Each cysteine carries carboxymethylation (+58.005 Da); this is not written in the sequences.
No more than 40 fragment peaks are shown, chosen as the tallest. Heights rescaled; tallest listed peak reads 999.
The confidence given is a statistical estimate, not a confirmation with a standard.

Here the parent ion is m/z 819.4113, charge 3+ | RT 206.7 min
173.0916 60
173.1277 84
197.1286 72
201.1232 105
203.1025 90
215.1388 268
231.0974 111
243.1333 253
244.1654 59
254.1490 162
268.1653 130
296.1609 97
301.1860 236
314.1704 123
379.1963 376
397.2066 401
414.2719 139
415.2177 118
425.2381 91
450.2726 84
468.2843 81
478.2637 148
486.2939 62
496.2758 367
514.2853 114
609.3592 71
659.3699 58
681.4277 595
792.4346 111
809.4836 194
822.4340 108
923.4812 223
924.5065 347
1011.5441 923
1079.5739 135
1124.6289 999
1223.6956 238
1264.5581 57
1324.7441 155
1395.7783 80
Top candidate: TEEAGDKVETFGLGVTYEQALAK
Confidence: 0.90
Modifications: none; Mass error: +0.1 ppm; Explained intensity: 11%; Source protein: Microtubule-associated protein (MAP2, A0A2R8P7U8); Neutral mass: 2455.212 Da
Peak labels: 201.1232 [y(2)-NH3]; 203.1025 [a(2)]; 231.0974 [b(2)]; 659.3699 [y(6)]; 822.4340 [y(7)]; 923.4812 [y(8)]; 1079.5739 [y(10)]; 1264.5581 [b(12)]
Further peaks fit a co-eluting peptide: ELATVLSDQPGLLGPK (2+), giving 243.1333 [b(2)]; 244.1654 [y(2)]; 301.1860 [y(3)]; 314.1704 [b(3)]; 414.2719 [y(4)]; 415.2177 [b(4)]; 514.2853 [b(5)]; 681.4277 [y(7)]; 809.4836 [y(8)]; 924.5065 [y(9)]; 1011.5441 [y(10)]; 1124.6289 [y(11)]; 1223.6956 [y(12)]; 1324.7441 [y(13)]; 1395.7783 [y(14)]

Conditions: The study covers Callithrix jacchus and Mus musculus. Conditions of this sample: health: normal; time: adult; extract: postsynaptic density fraction. Digestion protease: trypsin. Mass spectrometer: Q Exactive HF-X. Fragmentation method: HCD.